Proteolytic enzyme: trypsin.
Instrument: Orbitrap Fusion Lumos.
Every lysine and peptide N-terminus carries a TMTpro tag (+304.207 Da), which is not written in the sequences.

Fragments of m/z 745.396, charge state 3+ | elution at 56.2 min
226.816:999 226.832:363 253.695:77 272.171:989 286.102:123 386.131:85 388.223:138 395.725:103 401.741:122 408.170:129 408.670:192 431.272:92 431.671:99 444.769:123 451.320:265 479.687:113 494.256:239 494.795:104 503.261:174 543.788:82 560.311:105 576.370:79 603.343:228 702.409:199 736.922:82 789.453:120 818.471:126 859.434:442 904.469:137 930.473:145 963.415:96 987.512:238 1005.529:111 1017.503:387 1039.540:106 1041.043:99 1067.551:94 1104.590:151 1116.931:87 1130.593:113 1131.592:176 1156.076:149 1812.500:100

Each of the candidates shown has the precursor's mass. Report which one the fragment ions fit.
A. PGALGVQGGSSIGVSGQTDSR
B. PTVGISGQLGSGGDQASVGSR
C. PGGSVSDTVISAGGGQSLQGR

Option C.

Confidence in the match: near certain
Ions assigned:
m/z 560.31: y5
m/z 603.34: b4
m/z 702.41: b5
m/z 789.45: b6
m/z 859.43: y9
m/z 904.47: b7
m/z 930.47: y10
m/z 987.51: b8-H2O
m/z 1005.53: b8
m/z 1017.50: y11
m/z 1104.59: b9
m/z 1130.59: y12